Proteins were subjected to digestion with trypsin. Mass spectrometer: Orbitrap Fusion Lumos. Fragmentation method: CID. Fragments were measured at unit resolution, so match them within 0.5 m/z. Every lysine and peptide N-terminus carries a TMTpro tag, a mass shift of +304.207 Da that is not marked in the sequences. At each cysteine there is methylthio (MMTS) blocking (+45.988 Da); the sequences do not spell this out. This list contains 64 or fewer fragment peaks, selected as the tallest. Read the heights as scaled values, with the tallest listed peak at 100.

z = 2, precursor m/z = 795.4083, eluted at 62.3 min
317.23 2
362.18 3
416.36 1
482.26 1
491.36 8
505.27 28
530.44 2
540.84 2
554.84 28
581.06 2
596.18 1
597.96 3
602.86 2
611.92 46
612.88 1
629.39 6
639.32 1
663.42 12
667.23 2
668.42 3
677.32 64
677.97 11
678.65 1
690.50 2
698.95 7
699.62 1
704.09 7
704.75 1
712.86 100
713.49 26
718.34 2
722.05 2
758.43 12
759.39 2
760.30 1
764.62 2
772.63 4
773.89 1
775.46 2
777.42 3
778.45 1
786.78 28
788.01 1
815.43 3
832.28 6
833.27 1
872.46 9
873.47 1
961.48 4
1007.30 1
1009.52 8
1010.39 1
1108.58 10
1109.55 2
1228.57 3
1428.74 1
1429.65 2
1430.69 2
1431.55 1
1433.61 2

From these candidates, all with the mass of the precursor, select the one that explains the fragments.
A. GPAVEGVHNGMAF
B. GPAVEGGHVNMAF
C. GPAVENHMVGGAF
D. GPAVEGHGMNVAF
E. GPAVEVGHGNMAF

Result: B, GPAVEGGHVNMAF. How many b and y ions match? 13 for A, 21 for B, 15 for C, 15 for D and 14 for E.

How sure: near certain, 99%
Annotation: b1 (362.18), b8^2+ (505.27), b3 (530.44), b9^2+ (554.84), b10^2+ (611.92), b4 (629.39), b11^2+ (677.32), b12^2+ (712.86), y6 (718.34), b5 (758.43), b5 13C (759.39), y7 (775.46), b6 (815.43), y8 (832.28), y8 13C (833.27), b7 (872.46), b7 13C (873.47), y9 (961.48), b8 (1009.52), b8 13C (1010.39), b9 (1108.58), b9 13C (1109.55), y12 (1228.57)